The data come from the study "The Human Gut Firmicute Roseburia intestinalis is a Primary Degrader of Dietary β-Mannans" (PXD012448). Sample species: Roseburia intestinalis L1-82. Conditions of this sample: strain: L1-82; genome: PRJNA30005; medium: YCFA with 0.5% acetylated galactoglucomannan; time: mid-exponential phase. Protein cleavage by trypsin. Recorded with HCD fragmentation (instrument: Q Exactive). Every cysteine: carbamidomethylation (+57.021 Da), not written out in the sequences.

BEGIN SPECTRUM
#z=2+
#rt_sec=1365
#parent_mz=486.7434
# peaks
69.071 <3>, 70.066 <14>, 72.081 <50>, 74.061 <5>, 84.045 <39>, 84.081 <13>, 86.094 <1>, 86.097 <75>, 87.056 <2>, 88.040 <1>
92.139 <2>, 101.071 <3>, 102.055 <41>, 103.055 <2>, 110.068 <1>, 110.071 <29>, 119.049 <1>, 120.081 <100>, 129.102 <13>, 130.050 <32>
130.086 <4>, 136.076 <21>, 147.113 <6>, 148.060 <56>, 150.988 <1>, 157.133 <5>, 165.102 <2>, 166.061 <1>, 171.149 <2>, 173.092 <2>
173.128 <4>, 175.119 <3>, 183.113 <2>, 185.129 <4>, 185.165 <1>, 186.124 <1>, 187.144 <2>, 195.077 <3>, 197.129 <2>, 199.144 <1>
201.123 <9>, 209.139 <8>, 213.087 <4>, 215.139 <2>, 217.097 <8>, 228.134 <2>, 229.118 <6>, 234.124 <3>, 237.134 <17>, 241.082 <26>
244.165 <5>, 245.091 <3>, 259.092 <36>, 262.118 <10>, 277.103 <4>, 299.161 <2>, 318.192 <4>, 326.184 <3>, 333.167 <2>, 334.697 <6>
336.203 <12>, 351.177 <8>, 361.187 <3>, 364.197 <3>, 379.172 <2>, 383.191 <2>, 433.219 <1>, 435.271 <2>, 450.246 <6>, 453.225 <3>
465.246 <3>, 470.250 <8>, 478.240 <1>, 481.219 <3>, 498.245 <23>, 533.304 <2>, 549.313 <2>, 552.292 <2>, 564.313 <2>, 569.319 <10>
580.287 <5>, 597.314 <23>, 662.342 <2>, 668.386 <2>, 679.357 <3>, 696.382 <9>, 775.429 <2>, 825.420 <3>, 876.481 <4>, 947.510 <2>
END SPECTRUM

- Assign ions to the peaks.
  y1 = 148.060 | y2 = 277.103 | b2 = 262.118 | b3 = 361.187 | b4 = 498.245 | b5 = 597.314 | b5^2 = 299.161 | b6 = 696.382 | b7 = 825.420 | y1-H2O = 130.050 | y2-H2O = 259.092 | b2-NH3 = 245.091 | b4-NH3 = 481.219 | b5-NH3 = 580.287 | b6-NH3 = 679.357 | a2 = 234.124 | a4 = 470.250 | a5 = 569.319 | a6 = 668.386 | int(VV-CO) = 171.149 | int(VV) = 199.144 | int(VE-CO) = 201.123 | int(VH-CO) = 209.139 | int(VE) = 229.118 | int(VH) = 237.134 | int(VHV) = 336.203 | int(NVH) = 351.177 | int(VHVV) = 435.271 | int(NVHV) = 450.246 | int(HVVE) = 465.246 | V immonium = 72.081 | E-H2O immonium = 84.045 | N immonium = 87.056 | E immonium = 102.055 | H immonium = 110.071 | F immonium = 120.081

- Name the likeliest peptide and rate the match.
  FNVHVVEE
P(correct): 0.99

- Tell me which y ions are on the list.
  y1 and y2.